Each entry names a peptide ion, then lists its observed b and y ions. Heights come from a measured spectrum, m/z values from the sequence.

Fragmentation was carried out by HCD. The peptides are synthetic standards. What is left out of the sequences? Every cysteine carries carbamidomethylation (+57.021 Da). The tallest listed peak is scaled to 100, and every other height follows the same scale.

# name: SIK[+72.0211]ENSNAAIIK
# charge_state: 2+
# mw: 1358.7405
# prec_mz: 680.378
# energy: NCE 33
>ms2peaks
147.113, int 65.8 [y1+]
201.123, int 42.9 [b2+]
260.197, int 42.4 [y2+]
373.281, int 17.9 [y3+]
401.239, int 25.4 [b3+]
444.318, int 17.2 [y4+]
580.320, int 22.7 [y10++]
629.398, int 14.1 [y6+]
716.430, int 22.8 [y7+]
830.473, int 68.1 [y8+]
959.516, int 100.0 [y9+]
1159.632, int 63.6 [y10+]

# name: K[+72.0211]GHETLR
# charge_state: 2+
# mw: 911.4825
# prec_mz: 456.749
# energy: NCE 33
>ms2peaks
175.119, int 100.0 [y1+]
258.145, int 4.3 [b2+]
288.203, int 33.8 [y2+]
369.693, int 74.6 [b6++]
389.251, int 71.1 [y3+]
395.204, int 6.4 [b3+]
524.246, int 5.5 [b4+]
712.374, int 2.9 [y6+]
738.378, int 25.7 [b6+]

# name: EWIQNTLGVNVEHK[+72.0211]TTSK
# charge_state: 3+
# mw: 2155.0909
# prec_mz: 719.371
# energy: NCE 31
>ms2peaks
147.113, int 24.2 [y1+]
234.145, int 14.6 [y2+]
316.129, int 100.0 [b2+]
335.193, int 19.5 [y3+]
387.211, int 13.0 [y6++]
429.213, int 19.9 [b3+]
436.240, int 31.8 [y4+]
451.733, int 3.6 [y7++]
501.267, int 5.5 [y8++]
557.272, int 2.5 [b4+]
558.288, int 20.4 [y9++]
607.822, int 12.6 [y10++]
636.333, int 78.4 [y11++]
692.875, int 51.1 [y12++]
743.399, int 36.3 [y13++]
772.362, int 0.8 [b6+]
773.415, int 37.1 [y6+]
800.420, int 55.5 [y14++]
860.936, int 1.3 [b14++]
864.450, int 20.5 [y15++]
902.458, int 29.1 [y7+]
911.460, int 3.6 [b15++]
920.992, int 27.0 [y16++]
942.468, int 0.8 [b8+]
961.984, int 1.9 [b16++]
1001.526, int 17.5 [y8+]
1014.031, int 2.8 [y17++]
1115.569, int 50.8 [y9+]
1214.638, int 16.4 [y10+]
1254.648, int 1.9 [b11+]
1271.659, int 60.4 [y11+]
1384.743, int 13.4 [y12+]
1485.791, int 3.3 [y13+]
1520.749, int 0.4 [b13+]
1599.834, int 1.1 [y14+]

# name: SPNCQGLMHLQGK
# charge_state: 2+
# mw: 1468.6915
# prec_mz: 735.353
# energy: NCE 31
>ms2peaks
147.113, int 43.9 [y1+]
185.092, int 72.1 [b2+]
204.134, int 100.0 [y2+]
299.135, int 24.6 [b3+]
332.193, int 81.4 [y3+]
445.277, int 83.0 [y4+]
459.166, int 29.3 [b4+]
506.274, int 2.9 [y9++]
513.218, int 27.2 [b9++]
569.760, int 6.2 [b10++]
582.336, int 57.9 [y5+]
586.289, int 30.7 [y10++]
587.224, int 12.4 [b5+]
633.790, int 0.5 [b11++]
643.311, int 23.2 [y11++]
644.246, int 1.0 [b6+]
662.300, int 4.2 [b12++]
691.837, int 58.5 [y12++]
713.376, int 66.2 [y6+]
757.330, int 4.1 [b7+]
826.460, int 18.6 [y7+]
883.482, int 69.3 [y8+]
888.370, int 23.1 [b8+]
1011.540, int 26.8 [y9+]
1025.429, int 27.6 [b9+]
1138.513, int 8.9 [b10+]
1171.571, int 65.1 [y10+]
1266.572, int 8.0 [b11+]
1285.614, int 38.2 [y11+]
1323.593, int 5.2 [b12+]

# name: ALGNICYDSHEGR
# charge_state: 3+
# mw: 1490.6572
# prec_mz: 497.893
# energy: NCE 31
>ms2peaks
175.119, int 16.9 [y1+]
181.095, int 2.9 [y3++]
185.128, int 87.1 [b2+]
232.140, int 39.5 [y2+]
242.150, int 13.7 [b3+]
249.625, int 7.8 [y4++]
293.141, int 20.5 [y5++]
350.654, int 5.8 [y6++]
356.193, int 6.8 [b4+]
361.183, int 25.9 [y3+]
432.186, int 20.5 [y7++]
469.277, int 4.7 [b5+]
512.201, int 100.0 [y8++]
568.743, int 41.8 [y9++]
585.274, int 47.9 [y5+]
625.765, int 13.3 [y10++]
629.308, int 0.9 [b6+]
630.769, int 0.5 [b11++]
654.275, int 83.5 [y11++]
700.301, int 64.8 [y6+]
710.817, int 5.0 [y12++]
792.371, int 0.2 [b7+]
863.364, int 76.5 [y7+]
907.398, int 0.4 [b8+]
1023.395, int 92.2 [y8+]
1136.479, int 11.2 [y9+]
1307.543, int 0.2 [y11+]

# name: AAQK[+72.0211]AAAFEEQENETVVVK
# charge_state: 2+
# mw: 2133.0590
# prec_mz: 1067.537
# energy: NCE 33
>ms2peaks
143.081, int 31.5 [b2+]
147.113, int 52.4 [y1+]
246.181, int 50.2 [y2+]
271.140, int 72.0 [b3+]
345.250, int 66.3 [y3+]
444.318, int 26.0 [y4+]
471.256, int 100.0 [b4+]
542.293, int 56.5 [b5+]
545.366, int 26.7 [y5+]
613.330, int 55.0 [b6+]
684.367, int 26.5 [b7+]
788.451, int 41.5 [y7+]
917.494, int 49.0 [y8+]
1303.638, int 26.1 [y11+]
1450.706, int 30.8 [y12+]

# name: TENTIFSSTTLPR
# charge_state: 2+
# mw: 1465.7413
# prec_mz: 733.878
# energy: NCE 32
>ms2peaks
175.119, int 8.5 [y1+]
231.098, int 27.3 [b2+]
272.172, int 19.6 [y2+]
345.140, int 11.4 [b3+]
381.211, int 1.3 [y7++]
385.256, int 4.3 [y3+]
446.188, int 19.1 [b4+]
454.745, int 0.3 [y8++]
486.303, int 3.8 [y4+]
559.272, int 3.2 [b5+]
587.351, int 5.5 [y5+]
674.383, int 15.0 [y6+]
683.354, int 0.9 [y12++]
761.415, int 32.3 [y7+]
908.484, int 100.0 [y8+]
1021.568, int 21.5 [y9+]
1122.615, int 8.6 [y10+]
1236.658, int 8.3 [y11+]
1292.637, int 0.1 [b12+]
1365.701, int 0.2 [y12+]

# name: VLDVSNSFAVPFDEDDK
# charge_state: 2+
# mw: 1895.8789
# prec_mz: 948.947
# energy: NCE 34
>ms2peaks
147.113, int 5.4 [y1+]
213.160, int 14.1 [b2+]
262.140, int 5.8 [y2+]
328.187, int 35.8 [b3+]
377.167, int 5.9 [y3+]
427.255, int 2.0 [b4+]
506.209, int 10.2 [y4+]
518.235, int 1.5 [y9++]
621.236, int 13.0 [y5+]
628.330, int 1.2 [b6+]
768.305, int 4.9 [y6+]
865.357, int 100.0 [y7+]
964.426, int 11.2 [y8+]
1035.463, int 8.2 [y9+]
1182.531, int 4.9 [y10+]
1269.563, int 3.1 [y11+]
1383.606, int 1.6 [y12+]
1470.638, int 2.8 [y13+]

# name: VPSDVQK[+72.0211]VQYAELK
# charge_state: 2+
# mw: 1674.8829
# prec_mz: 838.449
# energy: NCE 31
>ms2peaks
147.113, int 100.0 [y1+]
197.128, int 48.3 [b2+]
260.197, int 46.1 [y2+]
284.160, int 32.4 [b3+]
389.239, int 28.1 [y3+]
399.187, int 60.4 [b4+]
460.277, int 22.7 [y4+]
463.253, int 6.8 [b8++]
498.256, int 12.0 [b5+]
623.340, int 28.2 [y5+]
626.314, int 14.6 [b6+]
740.388, int 4.3 [y12++]
751.398, int 42.1 [y6+]
788.914, int 82.9 [y13++]
826.430, int 29.6 [b7+]
850.467, int 37.7 [y7+]
925.499, int 7.7 [b8+]
1050.583, int 32.7 [y8+]
1053.557, int 7.3 [b9+]
1178.642, int 35.5 [y9+]
1277.710, int 10.7 [y10+]
1287.658, int 3.3 [b11+]
1392.737, int 14.1 [y11+]
1416.701, int 1.9 [b12+]
1479.769, int 19.8 [y12+]
1576.822, int 8.1 [y13+]

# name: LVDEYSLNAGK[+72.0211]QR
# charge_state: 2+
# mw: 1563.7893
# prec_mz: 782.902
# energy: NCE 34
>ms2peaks
175.119, int 100.0 [y1+]
213.160, int 25.9 [b2+]
303.178, int 41.1 [y2+]
328.187, int 15.5 [b3+]
560.315, int 16.9 [y4+]
620.293, int 25.9 [b5+]
726.360, int 17.1 [y12++]
745.395, int 34.0 [y6+]
858.479, int 23.4 [y7+]
945.511, int 53.1 [y8+]
1108.575, int 38.1 [y9+]
1352.644, int 17.7 [y11+]

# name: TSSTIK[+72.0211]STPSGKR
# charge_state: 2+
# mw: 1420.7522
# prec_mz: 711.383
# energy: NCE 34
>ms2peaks
175.119, int 13.0 [y1+]
189.087, int 20.1 [b2+]
377.167, int 9.5 [b4+]
466.762, int 8.7 [y8++]
523.304, int 6.1 [y9++]
544.320, int 38.8 [y5+]
573.828, int 8.3 [y10++]
617.344, int 11.3 [y11++]
645.368, int 28.3 [y6+]
660.859, int 6.4 [y12++]
732.400, int 86.9 [y7+]
932.516, int 100.0 [y8+]
1045.600, int 31.0 [y9+]
1146.648, int 10.3 [y10+]
1233.680, int 10.8 [y11+]

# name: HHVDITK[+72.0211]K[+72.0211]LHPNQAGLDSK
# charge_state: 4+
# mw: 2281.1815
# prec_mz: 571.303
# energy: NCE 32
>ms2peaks
138.066, int 19.4 [b2++]
147.113, int 59.9 [y1+]
231.632, int 3.0 [y4++]
234.145, int 98.7 [y2+]
245.114, int 43.8 [b4++]
275.125, int 50.4 [b2+]
301.656, int 8.9 [b5++]
349.172, int 13.3 [y3+]
352.180, int 27.4 [b6++]
356.181, int 6.6 [y10+++]
359.690, int 3.0 [y7++]
374.194, int 12.2 [b3+]
452.238, int 11.4 [b7++]
460.581, int 5.2 [y12+++]
462.256, int 5.6 [y4+]
465.238, int 20.2 [y9++]
489.220, int 100.0 [b4+]
519.277, int 22.7 [y5+]
522.279, int 2.5 [b12+++]
527.286, int 9.9 [y13+++]
533.767, int 12.9 [y10++]
552.296, int 4.7 [b8++]
560.969, int 16.4 [y14+++]
590.309, int 18.6 [y11++]
590.314, int 18.6 [y6+]
602.305, int 62.6 [b5+]
607.652, int 5.0 [b15+++]
677.367, int 8.0 [b10++]
690.367, int 50.0 [y12++]
703.352, int 15.8 [b6+]
782.915, int 1.5 [b12++]
790.426, int 36.8 [y13++]
832.416, int 11.4 [y8+]
840.949, int 22.5 [y14++]
846.944, int 10.7 [b13++]
882.463, int 1.9 [b14++]
903.468, int 13.2 [b7+]
910.974, int 5.2 [b15++]
929.469, int 50.8 [y9+]
955.005, int 0.6 [y16++]
967.516, int 0.7 [b16++]
1004.539, int 0.8 [y17++]
1066.528, int 5.5 [y10+]
1068.545, int 0.6 [b18++]
1179.612, int 0.6 [y11+]
1216.668, int 1.3 [b9+]

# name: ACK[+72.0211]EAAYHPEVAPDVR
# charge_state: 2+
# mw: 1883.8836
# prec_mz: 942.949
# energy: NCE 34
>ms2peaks
175.119, int 13.3 [y1+]
274.187, int 100.0 [y2+]
389.214, int 0.6 [y3+]
441.738, int 1.1 [y8++]
486.267, int 8.8 [y4+]
510.267, int 2.1 [y9++]
557.304, int 10.9 [y5+]
627.317, int 1.2 [y11++]
656.373, int 10.4 [y6+]
662.836, int 2.0 [y12++]
785.415, int 5.1 [y7+]
827.415, int 2.3 [y14++]
882.468, int 80.8 [y8+]
1019.527, int 28.1 [y9+]
1182.590, int 18.8 [y10+]
1253.627, int 11.8 [y11+]
1324.664, int 11.3 [y12+]
1453.707, int 7.4 [y13+]
1653.823, int 2.3 [y14+]